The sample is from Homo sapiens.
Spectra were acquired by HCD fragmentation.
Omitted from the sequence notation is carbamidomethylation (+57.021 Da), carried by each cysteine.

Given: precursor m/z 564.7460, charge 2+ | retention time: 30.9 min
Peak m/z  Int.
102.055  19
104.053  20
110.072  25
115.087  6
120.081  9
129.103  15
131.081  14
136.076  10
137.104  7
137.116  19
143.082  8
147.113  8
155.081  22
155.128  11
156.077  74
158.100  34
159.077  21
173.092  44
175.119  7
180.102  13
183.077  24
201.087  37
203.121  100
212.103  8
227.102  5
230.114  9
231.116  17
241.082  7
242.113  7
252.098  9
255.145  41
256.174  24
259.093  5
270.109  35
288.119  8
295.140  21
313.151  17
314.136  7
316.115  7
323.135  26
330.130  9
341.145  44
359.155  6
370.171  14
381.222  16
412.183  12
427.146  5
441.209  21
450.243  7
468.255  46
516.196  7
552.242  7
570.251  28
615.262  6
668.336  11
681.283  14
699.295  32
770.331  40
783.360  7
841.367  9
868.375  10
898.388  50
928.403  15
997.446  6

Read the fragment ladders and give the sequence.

For the precursor at m/z 564.7460 in charge state 2+, the neutral mass is 1127.477 Da.

The y-ion series, read from the C-terminus, with a start of 19.018 (water plus a proton):
y1 156.077: +137.059 = H
y2 255.145: +99.068 = V
y3 370.171: +115.026 = D
y4 441.209: +71.038 = A
y5 570.251: +129.042 = E
y6 699.295: +129.044 = E
y7 770.331: +71.036 = A
y8 841.367: +71.036 = A
y9 928.403: +87.036 = S
What remains between the final y ion and the whole peptide (MH+)? 200.08 = a gap consistent with A + E

Start at 1.007 (a proton) and follow the b series from the N-terminus:
b2 201.087: +200.080 = a gap consistent with A + E
b3 288.119: +87.032 = S
b4 359.155: +71.036 = A

Partial sequence: [200.080 Da]SAAEEADVH.

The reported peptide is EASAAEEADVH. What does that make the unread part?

EA accounts for the 200.080 gap (calc. 200.080).
Its calculated mass is 1127.473 Da, and the precursor gives 1127.477.

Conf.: firm
Fragment ions: y1 at 156.077 | b4-H2O at 341.145 | a2 at 173.092 | y2 at 255.145 | y7 at 770.331 | b2 at 201.087 | b3-H2O at 270.109 | y6 at 699.295 | y5 at 570.251 | imm(H) at 110.072 | b2-H2O at 183.077 | int(AS) at 159.077 | y4 at 441.209 | a1 at 102.055 | y9 at 928.403 | y6-H2O at 681.283 | y3 at 370.171 | int(AS-CO) at 131.081 | b5-H2O at 412.183 | y8 at 841.367 | int(AEE) at 330.130 | int(ASA) at 230.114 | int(ASA-H2O) at 212.103 | b3 at 288.119 | int(AA) at 143.082 | int(EE-H2O) at 241.082 | y5-H2O at 552.242 | int(EAD) at 316.115 | int(AA-CO) at 115.087 | b4 at 359.155 | int(EE) at 259.093